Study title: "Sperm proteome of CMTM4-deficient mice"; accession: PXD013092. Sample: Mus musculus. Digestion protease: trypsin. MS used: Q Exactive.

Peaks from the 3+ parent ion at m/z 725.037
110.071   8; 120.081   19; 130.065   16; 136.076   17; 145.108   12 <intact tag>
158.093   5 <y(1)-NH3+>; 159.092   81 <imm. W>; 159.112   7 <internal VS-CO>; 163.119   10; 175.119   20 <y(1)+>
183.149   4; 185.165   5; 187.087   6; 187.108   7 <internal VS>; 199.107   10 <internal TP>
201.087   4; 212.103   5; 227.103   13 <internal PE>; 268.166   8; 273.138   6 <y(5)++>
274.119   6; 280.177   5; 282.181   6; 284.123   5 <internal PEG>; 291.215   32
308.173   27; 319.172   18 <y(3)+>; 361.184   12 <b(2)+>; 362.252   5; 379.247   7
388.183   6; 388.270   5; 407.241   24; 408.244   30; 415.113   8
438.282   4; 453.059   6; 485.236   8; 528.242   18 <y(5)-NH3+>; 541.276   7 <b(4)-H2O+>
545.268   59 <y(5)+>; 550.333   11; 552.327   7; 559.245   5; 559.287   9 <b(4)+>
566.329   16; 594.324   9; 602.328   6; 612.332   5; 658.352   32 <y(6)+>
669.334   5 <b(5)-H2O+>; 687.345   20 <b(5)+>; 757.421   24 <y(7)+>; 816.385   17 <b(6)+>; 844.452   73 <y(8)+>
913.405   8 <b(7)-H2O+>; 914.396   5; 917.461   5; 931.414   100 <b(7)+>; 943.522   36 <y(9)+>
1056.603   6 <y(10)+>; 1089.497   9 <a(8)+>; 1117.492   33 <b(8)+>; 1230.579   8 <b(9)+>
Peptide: [iTRAQ4plex]-DTPTQEDWLVSVLPEGSR [secure]
Modifications: an iTRAQ 4-plex tag on the N-terminus
Molecular formula: C92[13C]3H149N24[15N]O33
Share of listed intensity explained: 65%
From protein: Xaa-Pro aminopeptidase 1 (Xpnpep1, Q6P1B1)
Location: 99-116
Species: Mus musculus
Neutral mass: 2172.089 Da